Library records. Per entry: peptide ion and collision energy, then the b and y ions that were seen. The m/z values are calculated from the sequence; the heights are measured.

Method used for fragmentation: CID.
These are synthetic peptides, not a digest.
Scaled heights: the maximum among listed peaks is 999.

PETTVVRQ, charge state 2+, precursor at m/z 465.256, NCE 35
• 147.076 (59) = y(1)+
• 227.103 (411) = b(2)+
• 303.178 (153) = y(2)+
• 328.150 (153) = b(3)+
• 392.222 (165) = b(7)++
• 402.246 (341) = y(3)+
• 416.730 (12) = y(7)++
• 429.198 (59) = b(4)+
• 501.314 (188) = y(4)+
• 528.266 (82) = b(5)+
• 602.362 (282) = y(5)+
• 627.335 (47) = b(6)+
• 703.410 (999) = y(6)+
• 783.436 (223) = b(7)+
• 832.452 (118) = y(7)+

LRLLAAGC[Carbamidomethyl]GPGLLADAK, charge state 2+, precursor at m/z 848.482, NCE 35
• 270.192 (30) = b(2)+
• 333.177 (80) = y(3)+
• 383.277 (30) = b(3)+
• 404.214 (120) = y(4)+
• 496.361 (100) = b(4)+
• 505.284 (10) = b(10)++
• 517.298 (150) = y(5)+
• 533.795 (70) = b(11)++
• 565.287 (10) = y(12)++
• 567.398 (200) = b(5)+
• 590.337 (100) = b(12)++
• 630.382 (40) = y(6)+
• 638.435 (220) = b(6)+
• 646.879 (40) = b(13)++
• 657.348 (10) = y(14)++
• 682.398 (40) = b(14)++
• 687.404 (30) = y(7)+
• 695.456 (80) = b(7)+
• 713.890 (20) = y(15)++
• 739.911 (150) = b(15)++
• 775.430 (120) = b(16)++
• 784.456 (170) = y(8)+
• 791.940 (20) = y(16)++
• 841.478 (80) = y(9)+
• 855.487 (70) = b(8)+
• 912.508 (200) = b(9)+
• 1001.508 (40) = y(10)+
• 1009.561 (20) = b(10)+
• 1058.530 (200) = y(11)+
• 1066.583 (100) = b(11)+
• 1129.567 (140) = y(12)+
• 1179.667 (280) = b(12)+
• 1200.604 (110) = y(13)+
• 1292.751 (280) = b(13)+
• 1313.688 (30) = y(14)+
• 1363.788 (260) = b(14)+
• 1426.772 (70) = y(15)+
• 1478.815 (999) = b(15)+
• 1549.852 (170) = b(16)+

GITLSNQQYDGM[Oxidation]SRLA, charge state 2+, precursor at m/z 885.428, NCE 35
• 272.160 (30) = b(3)+
• 359.240 (100) = y(3)+
• 385.245 (50) = b(4)+
• 446.272 (300) = y(4)+
• 472.277 (60) = b(5)+
• 586.320 (120) = b(6)+
• 592.772 (20) = y(10)++
• 593.308 (100) = y(5)+
• 650.329 (569) = y(6)+
• 693.309 (140) = y(12)++
• 714.378 (140) = b(7)+
• 749.851 (400) = y(13)++
• 765.356 (819) = y(7)+
• 784.362 (709) = b(14)++
• 800.375 (759) = y(14)++
• 840.904 (999) = b(15)++
• 842.437 (240) = b(8)+
• 856.917 (10) = y(15)++
• 928.419 (789) = y(8)+
• 1005.500 (230) = b(9)+
• 1056.478 (539) = y(9)+
• 1120.527 (320) = b(10)+
• 1177.548 (30) = b(11)+
• 1184.536 (300) = y(10)+
• 1298.579 (380) = y(11)+
• 1324.584 (180) = b(12)+
• 1385.611 (549) = y(12)+
• 1411.616 (60) = b(13)+
• 1498.695 (40) = y(13)+
• 1599.743 (20) = y(14)+

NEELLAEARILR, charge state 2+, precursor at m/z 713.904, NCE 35
• 244.093 (170) = b(2)+
• 288.203 (40) = y(2)+
• 373.135 (340) = b(3)+
• 401.287 (110) = y(3)+
• 414.756 (50) = y(7)++
• 471.298 (70) = y(8)++
• 486.219 (180) = b(4)+
• 513.764 (30) = b(9)++
• 527.840 (779) = y(9)++
• 557.388 (40) = y(4)+
• 570.306 (20) = b(10)++
• 592.362 (999) = y(10)++
• 599.304 (60) = b(5)+
• 626.848 (20) = b(11)++
• 628.425 (519) = y(5)+
• 656.883 (160) = y(11)++
• 670.341 (50) = b(6)+
• 757.468 (70) = y(6)+
• 799.383 (40) = b(7)+
• 828.505 (170) = y(7)+
• 870.420 (10) = b(8)+
• 941.589 (100) = y(8)+
• 1026.521 (110) = b(9)+
• 1054.673 (40) = y(9)+
• 1139.605 (100) = b(10)+
• 1183.716 (20) = y(10)+
• 1252.690 (500) = b(11)+

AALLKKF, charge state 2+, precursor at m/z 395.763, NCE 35
• 143.081 (110) = b(2)+
• 166.086 (260) = y(1)+
• 256.166 (190) = b(3)+
• 268.184 (10) = y(4)++
• 294.181 (160) = y(2)+
• 313.223 (50) = b(6)++
• 324.726 (999) = y(5)++
• 360.244 (460) = y(6)++
• 369.250 (110) = b(4)+
• 422.276 (200) = y(3)+
• 497.345 (50) = b(5)+
• 535.360 (390) = y(4)+
• 625.440 (190) = b(6)+
• 648.444 (410) = y(5)+
• 719.481 (30) = y(6)+

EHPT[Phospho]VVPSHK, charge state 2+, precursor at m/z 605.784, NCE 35
• 267.109 (380) = b(2)+
• 284.172 (30) = y(2)+
• 322.626 (20) = b(5)++
• 364.162 (20) = b(3)+
• 371.204 (30) = y(3)+
• 372.160 (20) = b(6)++
• 420.686 (10) = b(7)++
• 424.207 (90) = y(7)++
• 464.202 (60) = b(8)++
• 468.257 (999) = y(4)+
• 472.734 (120) = y(8)++
• 532.732 (150) = b(9)++
• 541.263 (200) = y(9)++
• 545.176 (60) = b(4)+
• 567.325 (360) = y(5)+
• 644.244 (40) = b(5)+
• 666.393 (170) = y(6)+
• 743.312 (310) = b(6)+
• 847.407 (200) = y(7)+
• 927.397 (30) = b(8)+
• 944.460 (879) = y(8)+
• 1064.456 (50) = b(9)+

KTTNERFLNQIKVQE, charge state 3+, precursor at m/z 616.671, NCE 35
• 276.119 (30) = y(2)+
• 375.187 (20) = y(3)+
• 486.280 (20) = y(8)++
• 495.772 (40) = b(8)++
• 503.282 (70) = y(4)+
• 552.793 (60) = b(9)++
• 559.814 (10) = y(9)++
• 574.283 (140) = b(5)+
• 637.864 (50) = y(10)++
• 673.365 (350) = b(11)++
• 702.386 (30) = y(11)++
• 737.412 (110) = b(12)++
• 744.425 (20) = y(6)+
• 759.407 (110) = y(12)++
• 786.946 (220) = b(13)++
• 809.931 (430) = y(13)++
• 850.976 (150) = b(14)++
• 858.468 (60) = y(7)+
• 860.455 (999) = y(14)++
• 990.537 (20) = b(8)+
• 1104.580 (20) = b(9)+
• 1345.722 (10) = b(11)+

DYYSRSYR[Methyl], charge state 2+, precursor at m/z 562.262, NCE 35
• 189.135 (20) = y(1)+
• 279.098 (20) = b(2)+
• 423.217 (30) = y(6)++
• 439.230 (30) = y(3)+
• 504.749 (999) = y(7)++
• 529.193 (10) = b(4)+
• 772.326 (10) = b(6)+
• 935.389 (40) = b(7)+

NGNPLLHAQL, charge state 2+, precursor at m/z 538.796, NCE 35
• 172.072 (50) = b(2)+
• 260.160 (20) = y(2)+
• 286.115 (150) = b(3)+
• 331.198 (20) = y(3)+
• 347.716 (60) = y(6)++
• 396.242 (50) = y(7)++
• 409.219 (40) = b(8)++
• 453.264 (70) = y(8)++
• 468.257 (120) = y(4)+
• 473.249 (999) = b(9)++
• 481.775 (50) = y(9)++
• 496.251 (40) = b(5)+
• 581.341 (50) = y(5)+
• 609.336 (60) = b(6)+
• 694.425 (20) = y(6)+
• 746.394 (30) = b(7)+
• 791.477 (779) = y(7)+
• 817.432 (60) = b(8)+
• 905.520 (60) = y(8)+
• 945.490 (60) = b(9)+

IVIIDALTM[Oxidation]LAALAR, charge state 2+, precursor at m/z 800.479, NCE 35
• 246.156 (214) = y(2)+
• 326.244 (61) = b(3)+
• 359.240 (316) = y(3)+
• 381.221 (10) = y(7)++
• 430.277 (999) = y(4)+
• 431.744 (163) = y(8)++
• 439.328 (41) = b(4)+
• 488.286 (20) = y(9)++
• 501.314 (387) = y(5)+
• 554.355 (82) = b(5)+
• 614.398 (184) = y(6)+
• 625.392 (112) = b(6)+
• 637.860 (61) = y(12)++
• 738.476 (194) = b(7)+
• 743.937 (133) = y(14)++
• 761.434 (255) = y(7)+
• 839.524 (61) = b(8)+
• 862.482 (428) = y(8)+
• 975.566 (133) = y(9)+
• 986.559 (163) = b(9)+
• 1046.603 (112) = y(10)+
• 1099.643 (275) = b(10)+
• 1161.630 (235) = y(11)+
• 1170.680 (785) = b(11)+
• 1241.717 (377) = b(12)+
• 1274.714 (71) = y(12)+
• 1354.801 (560) = b(13)+
• 1387.798 (20) = y(13)+
• 1425.839 (245) = b(14)+

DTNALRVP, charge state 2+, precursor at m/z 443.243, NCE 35
• 215.139 (20) = y(2)+
• 217.082 (120) = b(2)+
• 331.125 (110) = b(3)+
• 335.206 (190) = y(6)++
• 371.240 (899) = y(3)+
• 385.711 (60) = b(7)++
• 402.162 (619) = b(4)+
• 484.324 (999) = y(4)+
• 515.246 (569) = b(5)+
• 555.361 (220) = y(5)+
• 669.404 (300) = y(6)+